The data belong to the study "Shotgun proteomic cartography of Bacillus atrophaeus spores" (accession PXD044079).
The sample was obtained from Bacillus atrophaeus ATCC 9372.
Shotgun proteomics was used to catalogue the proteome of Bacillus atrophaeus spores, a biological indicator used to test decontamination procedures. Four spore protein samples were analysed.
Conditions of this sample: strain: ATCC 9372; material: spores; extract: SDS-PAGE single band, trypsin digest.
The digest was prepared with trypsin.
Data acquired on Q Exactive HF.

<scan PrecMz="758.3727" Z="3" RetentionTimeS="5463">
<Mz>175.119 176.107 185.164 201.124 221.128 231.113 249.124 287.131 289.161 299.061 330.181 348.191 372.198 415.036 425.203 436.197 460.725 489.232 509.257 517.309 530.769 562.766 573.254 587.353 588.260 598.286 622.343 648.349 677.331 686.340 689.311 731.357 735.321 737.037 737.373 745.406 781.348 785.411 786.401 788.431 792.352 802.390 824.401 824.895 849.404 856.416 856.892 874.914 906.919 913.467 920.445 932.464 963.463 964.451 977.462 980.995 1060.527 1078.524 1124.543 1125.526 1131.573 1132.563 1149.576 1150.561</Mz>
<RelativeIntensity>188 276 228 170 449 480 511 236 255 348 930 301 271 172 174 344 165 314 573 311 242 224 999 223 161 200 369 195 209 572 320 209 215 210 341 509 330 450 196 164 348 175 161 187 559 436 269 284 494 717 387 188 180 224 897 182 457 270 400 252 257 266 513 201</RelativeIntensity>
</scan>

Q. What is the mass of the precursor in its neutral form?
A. Take the m/z, subtract 1.00728, multiply what remains by 3, and you get 2272.096 Da.

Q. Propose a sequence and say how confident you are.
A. FTVLTKDDSAAFGAYLHM[+15.9949]GGR, very strong, 99%

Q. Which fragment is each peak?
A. 175.119 y1, 201.124 TV internal, 221.128 a2, 231.113 b2-H2O, 249.124 b2, 287.131 y5²⁺, 289.161 y3, 330.181 b3-H2O, 348.191 b3, 372.198 y4-CH4SO, 425.203 y7²⁺, 436.197 y4, 460.725 y8²⁺, 489.232 y9²⁺, 509.257 y5-CH4SO, 530.769 b10-H2O²⁺, 562.766 y10²⁺, 573.254 y5, 598.286 y11²⁺, 622.343 y6-CH4SO, 677.331 b13²⁺, 686.340 y6, 737.037 precursor-CH4SO³⁺, 737.373 precursor-CH4SO³⁺ isotope, 792.352 y15²⁺, 849.404 y7, 874.914 y17-CH4SO²⁺, 906.919 y17²⁺, 913.467 y9-CH4SO, 920.445 y8, 963.463 y18²⁺, 977.462 y9, 1060.527 b10-H2O, 1078.524 b10, 1124.543 y10, 1131.573 b11-H2O, 1132.563 b11-NH3, 1149.576 b11